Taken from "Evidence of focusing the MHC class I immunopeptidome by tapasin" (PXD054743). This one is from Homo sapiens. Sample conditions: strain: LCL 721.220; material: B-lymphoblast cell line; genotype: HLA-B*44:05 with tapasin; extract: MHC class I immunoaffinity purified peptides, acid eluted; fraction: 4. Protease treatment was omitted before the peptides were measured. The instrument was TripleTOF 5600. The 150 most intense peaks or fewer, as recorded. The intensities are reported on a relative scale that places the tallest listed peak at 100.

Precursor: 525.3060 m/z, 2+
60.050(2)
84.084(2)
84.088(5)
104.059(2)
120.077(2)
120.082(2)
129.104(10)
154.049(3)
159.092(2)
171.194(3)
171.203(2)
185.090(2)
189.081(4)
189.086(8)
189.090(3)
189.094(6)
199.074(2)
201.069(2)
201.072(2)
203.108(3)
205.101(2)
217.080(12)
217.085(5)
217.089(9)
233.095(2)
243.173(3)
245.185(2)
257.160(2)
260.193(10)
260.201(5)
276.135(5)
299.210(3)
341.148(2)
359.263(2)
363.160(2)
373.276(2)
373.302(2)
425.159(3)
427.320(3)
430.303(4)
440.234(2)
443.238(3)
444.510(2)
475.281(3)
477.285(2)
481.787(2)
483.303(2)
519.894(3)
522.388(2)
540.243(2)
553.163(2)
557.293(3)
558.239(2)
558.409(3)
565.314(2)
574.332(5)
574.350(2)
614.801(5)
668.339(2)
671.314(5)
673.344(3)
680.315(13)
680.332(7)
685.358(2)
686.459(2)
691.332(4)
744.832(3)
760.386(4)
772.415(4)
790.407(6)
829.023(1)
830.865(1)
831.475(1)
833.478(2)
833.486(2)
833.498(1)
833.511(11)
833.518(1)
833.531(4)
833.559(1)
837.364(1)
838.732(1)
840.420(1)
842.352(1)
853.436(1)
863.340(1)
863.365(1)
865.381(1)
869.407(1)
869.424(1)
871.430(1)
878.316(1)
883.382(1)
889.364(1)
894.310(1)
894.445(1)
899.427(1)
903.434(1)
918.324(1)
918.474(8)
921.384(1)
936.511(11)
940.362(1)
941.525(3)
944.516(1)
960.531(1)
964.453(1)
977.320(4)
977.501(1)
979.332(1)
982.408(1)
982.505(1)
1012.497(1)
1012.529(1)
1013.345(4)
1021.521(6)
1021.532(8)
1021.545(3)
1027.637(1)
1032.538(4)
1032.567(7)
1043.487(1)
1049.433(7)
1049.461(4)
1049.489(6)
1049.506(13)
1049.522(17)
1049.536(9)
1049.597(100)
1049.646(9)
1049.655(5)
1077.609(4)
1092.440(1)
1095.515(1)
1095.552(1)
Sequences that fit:
#1 SEFQKAVKL (90%)
Modifications: none
Intensity explained: 29%
Cleavages seen: 6 of 8
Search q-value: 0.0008
Protein match: ER degradation-enhancing alpha-mannosidase-like protein 1 (EDEM1, Q92611)
Location: 200-208
Measured neutral mass: 1048.597 Da
Peak labels: 1049.597 -> prec, 217.080 -> b2, 260.193 -> y2, 189.086 -> a2, 790.407 -> b7, 430.303 -> y4, 833.531 -> y7, 691.332 -> b6, 243.173 -> y2-NH3, 120.082 -> imm F, 686.459 -> y6, 481.787 -> y8++, 359.263 -> y3, 199.074 -> b2-H2O